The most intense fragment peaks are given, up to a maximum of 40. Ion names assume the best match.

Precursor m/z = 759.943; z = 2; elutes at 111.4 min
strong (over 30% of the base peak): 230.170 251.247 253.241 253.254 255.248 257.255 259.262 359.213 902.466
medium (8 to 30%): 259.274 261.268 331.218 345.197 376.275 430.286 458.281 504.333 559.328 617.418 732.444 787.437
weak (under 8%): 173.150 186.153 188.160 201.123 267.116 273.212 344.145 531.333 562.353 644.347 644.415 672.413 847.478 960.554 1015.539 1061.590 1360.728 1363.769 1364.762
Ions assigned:
ion	m/z
whole tag	230.170
a1+	331.218
internal LDD	344.145
b1+	359.213
y1+	376.275
a2+	430.286
b2+	458.281
y2+	504.333
a3+	531.333
b3+	559.328
y3+	617.418
a4+	644.415
b4+	672.413
y4+	732.444
b5+	787.437
y5+	847.478
b6+	902.466
y6+	960.554
What it could be: {"[+229.1629]-EVTLDDIQK[+229.1629]": "high, 99%"}
Mods: a TMT 6/10/11-plex tag on the N-terminus and a TMT 6/10/11-plex tag on K9 | Formula: C61[13C]8H117N13[15N]2O22 | Calculated monoisotopic mass: 1517.8707 Da | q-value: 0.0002 | Species: Mytilus galloprovincialis | Residues the ladder does not order: none

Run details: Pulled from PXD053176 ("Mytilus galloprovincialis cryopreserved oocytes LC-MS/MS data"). Species: Mytilus galloprovincialis. The sample: material: oocytes; multiplexed conditions: seawater control, DMSO 1.5 M, ethylene glycol 1.5 M, each cryoprotectant with flash freezing or monitored slow freezing; fraction: 3. Peptides were generated by digestion with trypsin. MS used: LTQ Orbitrap Elite.